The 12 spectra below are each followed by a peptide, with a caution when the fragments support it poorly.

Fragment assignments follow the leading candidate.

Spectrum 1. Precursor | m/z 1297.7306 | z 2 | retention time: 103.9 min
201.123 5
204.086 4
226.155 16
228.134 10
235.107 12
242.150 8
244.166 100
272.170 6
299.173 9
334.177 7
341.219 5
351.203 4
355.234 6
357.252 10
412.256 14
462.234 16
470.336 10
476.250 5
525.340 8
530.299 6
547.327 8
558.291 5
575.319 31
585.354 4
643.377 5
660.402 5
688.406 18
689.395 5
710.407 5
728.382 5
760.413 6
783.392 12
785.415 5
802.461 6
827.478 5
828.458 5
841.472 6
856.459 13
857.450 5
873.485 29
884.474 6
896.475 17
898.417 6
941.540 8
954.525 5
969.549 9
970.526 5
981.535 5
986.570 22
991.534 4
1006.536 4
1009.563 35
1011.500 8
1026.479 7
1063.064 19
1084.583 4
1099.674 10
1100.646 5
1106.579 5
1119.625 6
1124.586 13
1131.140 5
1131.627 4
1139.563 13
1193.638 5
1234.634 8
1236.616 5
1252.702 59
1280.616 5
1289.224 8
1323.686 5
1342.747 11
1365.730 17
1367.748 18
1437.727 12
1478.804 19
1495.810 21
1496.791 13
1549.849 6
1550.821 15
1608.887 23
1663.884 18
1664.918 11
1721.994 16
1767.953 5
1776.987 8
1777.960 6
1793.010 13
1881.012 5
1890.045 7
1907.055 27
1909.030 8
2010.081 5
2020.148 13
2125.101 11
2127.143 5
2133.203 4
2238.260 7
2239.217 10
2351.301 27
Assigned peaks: y2-H2O = 226.155, internal VQ = 228.134, b2 = 235.107, internal QL = 242.150, y2 = 244.166, internal AVQ = 299.173, b3 = 334.177, internal VQL = 341.219, internal QLI = 355.234, y3 = 357.252, internal AVQL = 412.256, b4 = 462.234, y4 = 470.336, a5 = 547.327, b5-NH3 = 558.291, b5 = 575.319, y5 = 585.354, b6 = 688.406, b7-NH3 = 785.415, b7 = 802.461, y7 = 827.478, b8-NH3 = 856.459, b8 = 873.485, b16 2+ = 884.474, b9-NH3 = 969.549, b9 = 986.570, b19 2+ = 1063.064, b20 2+ = 1119.625, y20 2+ = 1131.140, y11 = 1252.702, precursor-NH3 2+ = 1289.224, b12 = 1342.747, y12 = 1367.748, y13 = 1495.810, y14 = 1608.887, y15 = 1721.994, b16 = 1767.953, y16 = 1793.010, b17 = 1881.012, y17-NH3 = 1890.045, y17 = 1907.055, b18 = 2010.081, y18 = 2020.148, b19 = 2125.101, y19 = 2133.203, b21 = 2351.301
Sequences that fit: {"YAVQLINALIQDPAKELEDLIPK": "very high, 99%"}
Mods: none | Formula: C119H196N28O36 | Bonds covered: 17 of 22 | Species: Homo sapiens | Precursor neutral mass: 2593.447 Da

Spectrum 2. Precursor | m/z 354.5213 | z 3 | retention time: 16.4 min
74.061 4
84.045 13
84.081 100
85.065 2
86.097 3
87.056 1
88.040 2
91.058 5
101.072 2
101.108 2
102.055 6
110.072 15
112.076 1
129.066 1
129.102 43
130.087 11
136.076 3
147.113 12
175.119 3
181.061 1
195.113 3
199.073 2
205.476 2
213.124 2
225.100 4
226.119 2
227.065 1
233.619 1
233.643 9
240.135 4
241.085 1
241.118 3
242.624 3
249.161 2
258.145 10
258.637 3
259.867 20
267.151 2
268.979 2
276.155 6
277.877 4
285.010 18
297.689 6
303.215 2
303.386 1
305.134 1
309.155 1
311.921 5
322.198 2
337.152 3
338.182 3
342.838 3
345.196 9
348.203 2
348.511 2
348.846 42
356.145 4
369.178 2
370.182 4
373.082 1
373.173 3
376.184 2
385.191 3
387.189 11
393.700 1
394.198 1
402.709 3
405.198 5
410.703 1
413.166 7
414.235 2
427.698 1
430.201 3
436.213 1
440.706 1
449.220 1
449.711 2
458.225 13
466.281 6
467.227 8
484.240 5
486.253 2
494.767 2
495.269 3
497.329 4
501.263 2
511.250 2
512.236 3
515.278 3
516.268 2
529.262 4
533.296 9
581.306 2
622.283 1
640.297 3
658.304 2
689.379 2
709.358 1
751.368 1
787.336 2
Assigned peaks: y1 2+ = 74.061, imm. E-H2O = 84.045, imm. K-NH3 = 84.081, imm. D = 88.040, a1 = 101.108, imm. E = 102.055, y1-H2O = 129.102, y1-NH3 = 130.087, y1 = 147.113, b2-H2O = 240.135, b2-NH3 = 241.118, b2 = 258.145, y4-NH3 2+ = 258.637, y4 2+ = 267.151, y2 = 276.155, y6 2+ = 345.196, precursor-H2O 3+ = 348.511, precursor-NH3 3+ = 348.846, b3-NH3 = 356.145, b3 = 373.173, b7-NH3 2+ = 385.191, y3-H2O = 387.189, b7 2+ = 393.700, y7-NH3 2+ = 394.198, y7 2+ = 402.709, y3 = 405.198, b4-NH3 = 413.166, internal GVKE = 414.235, b4 = 430.201, b8-H2O 2+ = 449.220, b8-NH3 2+ = 449.711, b8 2+ = 458.225, y8 2+ = 467.227, internal VKEE = 486.253, a5 = 501.263, b5-H2O = 511.250, b5-NH3 = 512.236, y4-H2O = 515.278, y4-NH3 = 516.268, b5 = 529.262, y4 = 533.296, y6 = 689.379
Sequences that fit: {"KEDGVKEEK": "very high, 99%"}
Mods: none | Formula: C44H76N12O18 | Bonds covered: 8 of 8 | Species: Homo sapiens | Precursor neutral mass: 1060.542 Da

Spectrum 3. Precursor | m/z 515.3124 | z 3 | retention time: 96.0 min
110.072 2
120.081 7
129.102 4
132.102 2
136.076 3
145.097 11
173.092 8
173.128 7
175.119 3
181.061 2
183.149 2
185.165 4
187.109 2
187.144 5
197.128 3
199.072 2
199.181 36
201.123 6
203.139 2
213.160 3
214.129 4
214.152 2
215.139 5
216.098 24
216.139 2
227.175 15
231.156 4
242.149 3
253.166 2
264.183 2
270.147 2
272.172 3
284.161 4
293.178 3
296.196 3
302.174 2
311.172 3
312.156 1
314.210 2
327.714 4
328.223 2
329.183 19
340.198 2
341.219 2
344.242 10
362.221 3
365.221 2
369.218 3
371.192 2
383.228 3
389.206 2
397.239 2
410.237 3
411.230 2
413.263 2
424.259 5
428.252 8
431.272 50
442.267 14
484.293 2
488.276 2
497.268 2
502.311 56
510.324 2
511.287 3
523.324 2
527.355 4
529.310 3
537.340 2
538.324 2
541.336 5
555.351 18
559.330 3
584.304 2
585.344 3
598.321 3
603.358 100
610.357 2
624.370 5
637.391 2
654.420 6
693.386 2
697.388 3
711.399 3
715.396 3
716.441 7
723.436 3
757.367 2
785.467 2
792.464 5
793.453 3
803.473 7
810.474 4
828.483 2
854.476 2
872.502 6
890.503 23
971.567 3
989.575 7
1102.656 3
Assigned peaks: y1 = 175.119, b2-NH3 = 199.072, b2 = 216.098, internal VTL-H2O = 296.196, y5 2+ = 302.174, internal VTL = 314.210, internal TLL = 328.223, b6-H2O = 584.304, y5-H2O = 585.344, y5 = 603.358, b7-H2O = 697.388, b7 = 715.396, y6 = 716.441, b8-H2O = 810.474, b8 = 828.483
Sequences that fit: {"QSVSVTLLILDISR": "low, 60%"}
Precursor neutral mass: 1542.915 Da

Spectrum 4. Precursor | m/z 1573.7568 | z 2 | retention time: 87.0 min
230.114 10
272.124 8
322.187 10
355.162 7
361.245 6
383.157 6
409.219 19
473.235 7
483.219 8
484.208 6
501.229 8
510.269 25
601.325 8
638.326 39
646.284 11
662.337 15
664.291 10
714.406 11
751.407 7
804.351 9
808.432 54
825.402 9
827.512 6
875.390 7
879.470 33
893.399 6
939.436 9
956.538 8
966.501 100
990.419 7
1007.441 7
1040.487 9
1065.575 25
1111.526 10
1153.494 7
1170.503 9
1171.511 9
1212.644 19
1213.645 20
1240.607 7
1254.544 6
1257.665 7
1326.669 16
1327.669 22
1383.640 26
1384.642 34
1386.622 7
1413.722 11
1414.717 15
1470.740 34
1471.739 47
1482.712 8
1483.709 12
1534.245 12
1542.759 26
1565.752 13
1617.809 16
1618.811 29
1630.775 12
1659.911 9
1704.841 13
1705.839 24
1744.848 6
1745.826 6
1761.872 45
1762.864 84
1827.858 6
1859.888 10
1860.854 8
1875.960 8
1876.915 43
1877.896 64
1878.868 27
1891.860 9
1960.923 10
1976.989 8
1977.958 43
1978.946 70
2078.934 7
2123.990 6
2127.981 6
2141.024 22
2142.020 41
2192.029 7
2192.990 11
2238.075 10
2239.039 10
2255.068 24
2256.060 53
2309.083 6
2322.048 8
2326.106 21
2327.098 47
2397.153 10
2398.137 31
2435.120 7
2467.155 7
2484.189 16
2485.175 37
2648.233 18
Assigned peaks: y3 = 361.245, b5 = 601.325, y6 = 662.337, b6 = 714.406, y7 = 825.402, y8 = 939.436, b8 = 956.538, y9 = 1040.487, y10 = 1111.526, y13 = 1383.640, b24-H2O 2+ = 1384.642, y14 = 1482.712, y14 13C = 1483.709, b21-H2O = 2467.155, b21 = 2485.175
Sequences that fit: {"LTKEEILENWNM(ox)FVGSQATNYGEDLTK": "high, 90%"}
Mods: oxidation on M12 | Formula: C138H212N34O48S | Bonds covered: 11 of 26 | Species: Homo sapiens | Precursor neutral mass: 3145.499 Da

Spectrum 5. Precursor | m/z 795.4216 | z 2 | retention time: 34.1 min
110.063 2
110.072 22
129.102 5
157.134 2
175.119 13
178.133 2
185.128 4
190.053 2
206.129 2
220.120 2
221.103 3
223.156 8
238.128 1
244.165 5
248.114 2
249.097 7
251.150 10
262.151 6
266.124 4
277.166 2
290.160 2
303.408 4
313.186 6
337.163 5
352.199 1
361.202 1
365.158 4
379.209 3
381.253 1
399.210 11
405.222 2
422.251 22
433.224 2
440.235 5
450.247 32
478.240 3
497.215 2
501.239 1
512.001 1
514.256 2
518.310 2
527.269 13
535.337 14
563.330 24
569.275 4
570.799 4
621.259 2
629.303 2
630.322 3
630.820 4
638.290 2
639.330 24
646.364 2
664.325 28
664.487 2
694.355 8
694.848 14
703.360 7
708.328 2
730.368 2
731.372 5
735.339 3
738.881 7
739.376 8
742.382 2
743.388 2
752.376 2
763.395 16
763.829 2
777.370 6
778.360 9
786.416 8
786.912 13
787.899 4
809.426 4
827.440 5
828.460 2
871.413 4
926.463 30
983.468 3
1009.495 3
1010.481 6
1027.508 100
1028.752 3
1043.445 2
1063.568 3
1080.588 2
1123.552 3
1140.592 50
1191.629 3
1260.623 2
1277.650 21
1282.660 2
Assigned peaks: imm. H = 110.072, a2 = 157.134, y1 = 175.119, b2 = 185.128, internal HI-CO = 223.156, internal QH-CO = 238.128, internal HI = 251.150, y2 = 262.151, internal QH = 266.124, b3 = 313.186, internal AQH = 337.163, internal HIT = 352.199, internal QHI = 379.209, y3 = 399.210, b7-H2O 2+ = 405.222, a4 = 422.251, b4-NH3 = 433.224, b4 = 450.247, y8 2+ = 514.256, y4 = 527.269, a5 = 535.337, b5 = 563.330, y9 2+ = 570.799, y10-H2O 2+ = 630.322, y10-NH3 2+ = 630.820, y10 2+ = 639.330, b6-H2O = 646.364, y5 = 664.325, y11-H2O 2+ = 694.355, y11-NH3 2+ = 694.848, y11 2+ = 703.360, y12-NH3 2+ = 730.368, y12 2+ = 738.881, y12 2+ 13C = 739.376, y6 = 763.395, precursor-H2O 2+ = 786.416, precursor-NH3 2+ = 786.912, b7-H2O = 809.426, b7 = 827.440, y7 = 926.463, y8-H2O = 1009.495, y8-NH3 = 1010.481, y8 = 1027.508, b9 = 1063.568, y9 = 1140.592, b10 = 1191.629, y10-NH3 = 1260.623, y10 = 1277.650
Sequences that fit: {"LAQHITYVHQHSR": "very high, 99%"}
Mods: none | Formula: C70H108N24O19 | Bonds covered: 12 of 12 | Species: Homo sapiens | Precursor neutral mass: 1588.829 Da

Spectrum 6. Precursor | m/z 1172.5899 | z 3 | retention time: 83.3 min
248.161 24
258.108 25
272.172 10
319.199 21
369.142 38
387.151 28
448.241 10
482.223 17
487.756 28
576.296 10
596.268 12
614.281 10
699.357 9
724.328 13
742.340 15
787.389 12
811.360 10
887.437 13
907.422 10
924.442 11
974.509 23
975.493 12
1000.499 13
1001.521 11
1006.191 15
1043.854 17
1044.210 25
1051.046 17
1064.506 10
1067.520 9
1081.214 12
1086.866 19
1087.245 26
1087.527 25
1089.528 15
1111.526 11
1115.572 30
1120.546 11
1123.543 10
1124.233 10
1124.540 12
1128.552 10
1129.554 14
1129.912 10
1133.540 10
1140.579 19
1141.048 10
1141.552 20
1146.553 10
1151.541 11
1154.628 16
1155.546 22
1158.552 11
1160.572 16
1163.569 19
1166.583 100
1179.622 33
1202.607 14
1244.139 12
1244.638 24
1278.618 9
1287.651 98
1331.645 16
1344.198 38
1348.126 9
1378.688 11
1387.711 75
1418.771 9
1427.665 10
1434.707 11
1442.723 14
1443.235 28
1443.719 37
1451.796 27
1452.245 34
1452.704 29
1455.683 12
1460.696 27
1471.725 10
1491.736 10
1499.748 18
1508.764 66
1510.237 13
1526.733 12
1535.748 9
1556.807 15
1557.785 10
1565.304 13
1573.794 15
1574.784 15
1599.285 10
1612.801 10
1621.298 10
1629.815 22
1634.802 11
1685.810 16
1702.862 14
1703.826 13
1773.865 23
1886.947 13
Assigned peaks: y2 = 248.161, b2 = 258.108, y3 = 319.199, b3-H2O = 369.142, b3 = 387.151, y4 = 448.241, b4-H2O = 482.223, y8 2+ = 487.756, y5 = 576.296, b5-H2O = 596.268, b5 = 614.281, b6-H2O = 724.328, b6 = 742.340, y13 2+ = 787.389, b7-H2O = 811.360, y15 2+ = 887.437, b8-H2O = 924.442, y8 = 974.509, y18 2+ = 1051.046, y9 = 1089.528, y19 2+ = 1115.572, precursor-H2O 3+ = 1166.583, y20 2+ = 1179.622, y10 = 1202.607, y21 2+ = 1244.139, y21 2+ 13C = 1244.638, y22 2+ = 1287.651, y11 = 1331.645, y23 2+ = 1344.198, y24-H2O 2+ = 1378.688, y24 2+ = 1387.711, y25-H2O 2+ = 1442.723, y25-NH3 2+ = 1443.235, y12 = 1460.696, y26-H2O 2+ = 1499.748, y26 2+ = 1508.764, y27-NH3 2+ = 1556.807, y27 2+ = 1565.304, y13 = 1573.794, y13 13C = 1574.784, b27 2+ = 1599.285, y28-NH3 2+ = 1621.298, b14 = 1629.815, b28 2+ = 1634.802, y14-NH3 = 1685.810, y15 = 1773.865, y16 = 1886.947
Sequences that fit: {"EQELNQSISEKETLIAEIEELDRQNQEATK": "very high, 99%"}
Mods: none | Formula: C146H243N41O59 | Bonds covered: 23 of 29 | Species: Homo sapiens | Precursor neutral mass: 3514.748 Da

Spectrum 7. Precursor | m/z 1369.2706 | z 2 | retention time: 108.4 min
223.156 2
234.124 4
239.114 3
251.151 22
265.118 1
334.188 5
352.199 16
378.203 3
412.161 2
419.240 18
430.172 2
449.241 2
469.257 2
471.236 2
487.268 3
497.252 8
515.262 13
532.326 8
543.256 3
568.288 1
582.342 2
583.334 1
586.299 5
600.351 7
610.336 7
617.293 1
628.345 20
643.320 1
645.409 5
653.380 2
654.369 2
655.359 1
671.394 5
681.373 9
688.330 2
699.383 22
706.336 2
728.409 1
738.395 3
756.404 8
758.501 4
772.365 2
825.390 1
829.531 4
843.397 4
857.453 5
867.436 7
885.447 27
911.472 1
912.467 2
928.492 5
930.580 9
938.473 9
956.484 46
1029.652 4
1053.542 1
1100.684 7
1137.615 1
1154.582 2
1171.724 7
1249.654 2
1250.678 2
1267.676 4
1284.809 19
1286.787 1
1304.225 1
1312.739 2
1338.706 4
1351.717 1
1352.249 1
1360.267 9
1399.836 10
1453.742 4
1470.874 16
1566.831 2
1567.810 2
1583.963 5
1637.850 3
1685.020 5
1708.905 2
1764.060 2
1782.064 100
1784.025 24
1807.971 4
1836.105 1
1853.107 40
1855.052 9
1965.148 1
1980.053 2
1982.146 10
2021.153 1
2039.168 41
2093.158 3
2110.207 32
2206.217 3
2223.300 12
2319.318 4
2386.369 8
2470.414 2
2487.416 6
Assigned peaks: a2 = 223.156, internal HT = 239.114, b2 = 251.151, internal TY = 265.118, b3-H2O = 334.188, b3 = 352.199, internal TYL = 378.203, y3 = 419.240, internal TYLA = 449.241, a4 = 487.268, b4-H2O = 497.252, b4 = 515.262, y4 = 532.326, a5 = 600.351, b5-H2O = 610.336, b5 = 628.345, y5 = 645.409, a6 = 671.394, b6-H2O = 681.373, b6 = 699.383, a7 = 728.409, b7-H2O = 738.395, b7 = 756.404, y6 = 758.501, y7 = 829.531, a8 = 857.453, b8-H2O = 867.436, b8 = 885.447, a9 = 928.492, y8 = 930.580, b9-H2O = 938.473, b9 = 956.484, y9 = 1029.652, b10 = 1053.542, y10 = 1100.684, b11 = 1154.582, y11 = 1171.724, b12-H2O = 1249.654, b12 = 1267.676, y12 = 1284.809, y25-NH3 2+ = 1304.225, y25 2+ = 1312.739, b13 = 1338.706, precursor-H2O 2+ = 1360.267, y13 = 1399.836, b14 = 1453.742, y14 = 1470.874, b15 = 1566.831, y15 = 1583.963, b16 = 1637.850, y16 = 1685.020, b17 = 1708.905, y17-H2O = 1764.060, y17 = 1782.064, b18 = 1807.971, y18 = 1853.107, b20 = 1980.053, y19 = 1982.146, y20-H2O = 2021.153, y20 = 2039.168, b21 = 2093.158, y21 = 2110.207, b22 = 2206.217, y22 = 2223.300, b23 = 2319.318, y23 = 2386.369, y24 = 2487.416
Sequences that fit: {"LHTYLAGEAPTLADLAAVTALLLPFR": "very high, 99%"}
Mods: none | Formula: C128H205N31O35 | Bonds covered: 23 of 25 | Species: Homo sapiens | Precursor neutral mass: 2736.527 Da

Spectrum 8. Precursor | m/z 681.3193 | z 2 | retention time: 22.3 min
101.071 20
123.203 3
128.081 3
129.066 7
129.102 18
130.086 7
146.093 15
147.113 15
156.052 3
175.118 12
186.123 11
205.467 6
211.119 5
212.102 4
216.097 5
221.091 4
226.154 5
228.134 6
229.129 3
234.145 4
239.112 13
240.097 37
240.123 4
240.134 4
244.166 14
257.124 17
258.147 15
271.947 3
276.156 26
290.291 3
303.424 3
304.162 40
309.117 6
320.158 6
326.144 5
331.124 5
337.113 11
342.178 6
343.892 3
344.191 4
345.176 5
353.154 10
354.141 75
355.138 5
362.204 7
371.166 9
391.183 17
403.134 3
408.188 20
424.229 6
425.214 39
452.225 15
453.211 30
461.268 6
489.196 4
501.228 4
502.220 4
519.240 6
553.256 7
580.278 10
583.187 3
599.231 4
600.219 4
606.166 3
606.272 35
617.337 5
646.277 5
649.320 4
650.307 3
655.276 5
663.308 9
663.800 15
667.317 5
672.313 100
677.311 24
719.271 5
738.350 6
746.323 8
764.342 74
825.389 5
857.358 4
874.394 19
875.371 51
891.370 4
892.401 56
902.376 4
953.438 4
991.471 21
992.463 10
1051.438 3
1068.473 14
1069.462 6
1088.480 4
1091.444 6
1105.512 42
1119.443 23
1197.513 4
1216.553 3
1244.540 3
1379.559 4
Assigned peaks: a1 = 101.071, y1-H2O = 129.102, y1-NH3 = 130.086, y1 = 147.113, internal QS = 216.097, internal VQ = 228.134, a2 = 229.129, b2-H2O = 239.112, b2-NH3 = 240.097, b2 = 257.124, y2-H2O = 258.147, y2 = 276.156, internal SQD = 331.124, internal QNV = 342.178, b3-H2O = 353.154, b3-NH3 = 354.141, b3 = 371.166, y3 = 391.183, b4-H2O = 452.225, b4-NH3 = 453.211, y4-H2O = 501.228, y4-NH3 = 502.220, y4 = 519.240, y10 2+ = 553.256, b5-H2O = 580.278, y5 = 606.272, b6-H2O = 667.317, precursor-H2O 2+ = 672.313, y6 = 677.311, b7-H2O = 738.350, y7 = 764.342, b8-H2O = 825.389, y8-H2O = 874.394, y8-NH3 = 875.371, y8 = 892.401, b9-H2O = 953.438, y9 = 991.471, b10-H2O = 1068.473, b10-NH3 = 1069.462, y10-NH3 = 1088.480, y10 = 1105.512, b11-H2O = 1197.513, y11-NH3 = 1216.553
Sequences that fit: {"QQNVQSASQDEK": "very high, 99%"}
Mods: none | Formula: C53H88N18O24 | Bonds covered: 10 of 11 | Species: Homo sapiens | Precursor neutral mass: 1360.624 Da

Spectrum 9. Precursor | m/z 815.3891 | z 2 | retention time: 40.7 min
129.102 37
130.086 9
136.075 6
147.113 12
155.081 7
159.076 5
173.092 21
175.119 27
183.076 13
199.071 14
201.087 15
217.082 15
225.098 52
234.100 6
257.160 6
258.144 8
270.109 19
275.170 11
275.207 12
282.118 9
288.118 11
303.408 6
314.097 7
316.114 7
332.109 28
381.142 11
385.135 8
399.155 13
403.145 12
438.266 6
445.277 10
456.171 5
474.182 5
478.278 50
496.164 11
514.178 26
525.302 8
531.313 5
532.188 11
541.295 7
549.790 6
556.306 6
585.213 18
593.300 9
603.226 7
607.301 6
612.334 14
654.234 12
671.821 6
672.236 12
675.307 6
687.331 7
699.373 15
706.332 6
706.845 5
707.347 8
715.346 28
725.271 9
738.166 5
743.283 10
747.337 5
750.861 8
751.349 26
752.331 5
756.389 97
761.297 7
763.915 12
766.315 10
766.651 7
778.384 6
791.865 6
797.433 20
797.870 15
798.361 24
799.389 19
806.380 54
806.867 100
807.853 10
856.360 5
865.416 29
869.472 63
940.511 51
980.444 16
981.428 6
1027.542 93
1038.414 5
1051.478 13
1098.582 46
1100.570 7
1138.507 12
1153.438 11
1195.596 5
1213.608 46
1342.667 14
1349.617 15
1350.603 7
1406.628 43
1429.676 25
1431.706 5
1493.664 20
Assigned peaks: y1-H2O = 129.102, y1-NH3 = 130.086, imm. Y = 136.075, y1 = 147.113, internal AS = 159.076, a2 = 173.092, b2-H2O = 183.076, internal SE-H2O = 199.071, b2 = 201.087, internal SE = 217.082, internal LGS = 258.144, b3-H2O = 270.109, y2 = 275.207, b3 = 288.118, internal SED-H2O = 314.097, internal EDA = 316.114, internal SED = 332.109, b4-H2O = 399.155, internal ASED = 403.145, y3 = 438.266, b5-H2O = 514.178, y4 = 525.302, b5 = 532.188, y11 2+ = 549.790, b6-H2O = 585.213, b6 = 603.226, y12 2+ = 607.301, y5 = 612.334, y13 2+ = 671.821, y6 = 699.373, y14-H2O 2+ = 706.332, y14 2+ = 715.346, b8-H2O = 743.283, y15 2+ = 750.861, y7 = 756.389, b8 = 761.297, precursor-H2O 2+ = 806.380, precursor-NH3 2+ = 806.867, b9-H2O = 856.360, y8 = 869.472, y9 = 940.511, y10 = 1027.542, y11 = 1098.582, y12-H2O = 1195.596, y12 = 1213.608, y14 = 1429.676
Sequences that fit: {"EASEDASALGSSSYKK": "very high, 99%"}
Mods: none | Formula: C67H108N18O29 | Bonds covered: 15 of 15 | Species: Homo sapiens | Precursor neutral mass: 1628.764 Da

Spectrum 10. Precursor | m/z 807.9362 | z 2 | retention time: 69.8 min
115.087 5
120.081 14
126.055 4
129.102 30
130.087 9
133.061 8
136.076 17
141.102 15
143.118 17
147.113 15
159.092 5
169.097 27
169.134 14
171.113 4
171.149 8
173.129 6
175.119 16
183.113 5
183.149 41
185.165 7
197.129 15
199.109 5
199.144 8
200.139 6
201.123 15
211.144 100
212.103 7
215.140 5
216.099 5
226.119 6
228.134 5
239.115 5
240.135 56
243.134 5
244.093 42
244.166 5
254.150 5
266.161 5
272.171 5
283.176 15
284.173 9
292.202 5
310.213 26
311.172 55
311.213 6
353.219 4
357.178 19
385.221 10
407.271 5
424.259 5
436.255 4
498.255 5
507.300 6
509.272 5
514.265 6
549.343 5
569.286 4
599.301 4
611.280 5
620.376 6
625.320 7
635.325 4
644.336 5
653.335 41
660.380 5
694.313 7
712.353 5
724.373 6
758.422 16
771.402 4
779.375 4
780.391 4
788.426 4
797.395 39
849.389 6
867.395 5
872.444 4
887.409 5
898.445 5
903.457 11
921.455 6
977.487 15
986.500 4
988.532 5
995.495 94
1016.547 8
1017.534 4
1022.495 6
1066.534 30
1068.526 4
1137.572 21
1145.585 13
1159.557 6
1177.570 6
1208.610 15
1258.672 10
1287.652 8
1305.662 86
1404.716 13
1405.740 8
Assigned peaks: y1-H2O = 129.102, y1-NH3 = 130.087, internal PA-CO = 141.102, y1 = 147.113, imm. W = 159.092, internal PA = 169.097, internal PV-CO = 169.134, internal PT-CO = 171.113, a2 = 183.149, internal PV = 197.129, internal PT = 199.109, b2 = 211.144, internal TH = 239.115, internal PAA = 240.135, y2-H2O = 266.161, y2 = 284.173, b3-H2O = 292.202, b3 = 310.213, internal PAAA = 311.172, y3 = 385.221, b4 = 407.271, internal PVPAA = 436.255, y8 2+ = 498.255, internal PAAAPT = 509.272, y4 = 514.265, b6 = 549.343, y10 2+ = 569.286, internal PTPWE = 611.280, b7 = 620.376, y12-H2O 2+ = 644.336, y12 2+ = 653.335, y6 = 797.395, y7 = 898.445, y8-H2O = 977.487, y8 = 995.495, y9 = 1066.534, y10 = 1137.572, y11 = 1208.610, y12-H2O = 1287.652, y12 = 1305.662, y13 = 1404.716
Sequences that fit: {"LPVPAAAPTPWETHK": "very high, 99%"}
Mods: none | Formula: C76H115N19O20 | Bonds covered: 12 of 14 | Species: Homo sapiens | Precursor neutral mass: 1613.858 Da

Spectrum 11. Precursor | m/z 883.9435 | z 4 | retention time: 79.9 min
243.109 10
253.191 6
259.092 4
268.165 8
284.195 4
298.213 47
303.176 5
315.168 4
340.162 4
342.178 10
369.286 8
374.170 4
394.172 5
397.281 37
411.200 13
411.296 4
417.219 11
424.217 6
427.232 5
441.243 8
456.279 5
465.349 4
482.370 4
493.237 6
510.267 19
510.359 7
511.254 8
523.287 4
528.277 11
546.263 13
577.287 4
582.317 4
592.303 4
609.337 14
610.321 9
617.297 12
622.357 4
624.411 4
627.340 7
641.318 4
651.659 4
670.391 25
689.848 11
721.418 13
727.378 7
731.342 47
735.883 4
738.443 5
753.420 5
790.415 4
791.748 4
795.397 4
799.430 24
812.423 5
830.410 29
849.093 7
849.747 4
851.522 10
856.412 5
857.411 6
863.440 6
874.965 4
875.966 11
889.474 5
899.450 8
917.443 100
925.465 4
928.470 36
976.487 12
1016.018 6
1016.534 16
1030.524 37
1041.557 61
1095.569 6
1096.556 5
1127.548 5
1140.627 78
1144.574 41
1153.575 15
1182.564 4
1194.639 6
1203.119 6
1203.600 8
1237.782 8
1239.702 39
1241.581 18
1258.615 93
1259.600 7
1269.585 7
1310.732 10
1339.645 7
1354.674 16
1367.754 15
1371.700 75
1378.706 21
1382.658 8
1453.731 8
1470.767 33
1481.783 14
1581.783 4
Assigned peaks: y10 2+ = 577.287, y11 2+ = 641.318, y12 2+ = 689.848, b7-NH3 = 795.397, b7 = 812.423, y7 = 856.412, y15 2+ = 863.440, b8 = 899.450, y17 2+ = 976.487, b10 = 1095.569, y10 = 1153.575, b11 = 1194.639, y12 = 1378.706, b14 = 1581.783
Sequences that fit: {"AKEQQNISPVVEEEPEFSLPQPSLHDLTQDK": "high, 90%"}
Mods: none | Formula: C154H242N40O55 | Bonds covered: 10 of 30 | Species: Homo sapiens | Precursor neutral mass: 3531.745 Da

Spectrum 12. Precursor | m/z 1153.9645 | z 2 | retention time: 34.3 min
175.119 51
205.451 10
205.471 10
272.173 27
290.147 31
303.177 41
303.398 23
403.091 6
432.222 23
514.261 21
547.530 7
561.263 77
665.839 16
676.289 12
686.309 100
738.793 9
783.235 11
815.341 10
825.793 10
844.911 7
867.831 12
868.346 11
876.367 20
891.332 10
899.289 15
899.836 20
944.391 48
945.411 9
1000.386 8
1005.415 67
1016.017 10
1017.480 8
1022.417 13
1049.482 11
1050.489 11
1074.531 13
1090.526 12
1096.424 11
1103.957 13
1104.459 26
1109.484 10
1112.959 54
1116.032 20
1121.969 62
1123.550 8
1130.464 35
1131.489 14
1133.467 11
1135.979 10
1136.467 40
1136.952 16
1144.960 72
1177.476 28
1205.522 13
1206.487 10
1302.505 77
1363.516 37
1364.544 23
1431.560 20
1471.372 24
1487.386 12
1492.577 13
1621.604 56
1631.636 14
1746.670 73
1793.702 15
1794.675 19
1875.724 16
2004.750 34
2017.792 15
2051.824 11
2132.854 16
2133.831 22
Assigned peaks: y1 = 175.119, y2 = 303.177, y3 = 432.222, b4 = 514.261, y4 = 561.263, y5 = 676.289, b6 = 686.309, b7 = 815.341, y7 = 876.367, b8 = 944.391, y8 = 1005.415, b10 = 1130.464, precursor-H2O 2+ = 1144.960, y10 = 1177.476, b12 = 1302.505, y12 = 1363.516, b13 = 1431.560, y13 = 1492.577, y14 = 1621.604, b15 = 1631.636, b16 = 1746.670, b17 = 1875.724, b18 = 2004.750
Sequences that fit: {"VREEGDEEGEGDEAEDEEQR": "very high, 99%"}
Mods: none | Formula: C88H135N27O46 | Bonds covered: 12 of 19 | Species: Homo sapiens | Precursor neutral mass: 2305.914 Da

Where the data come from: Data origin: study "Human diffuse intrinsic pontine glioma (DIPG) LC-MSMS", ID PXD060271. Derived from Homo sapiens. Experimental condition: material: cells; extract: anti-Flag immunoprecipitation. Peptides were generated by digestion with trypsin. Instrument: Q Exactive HF, HCD.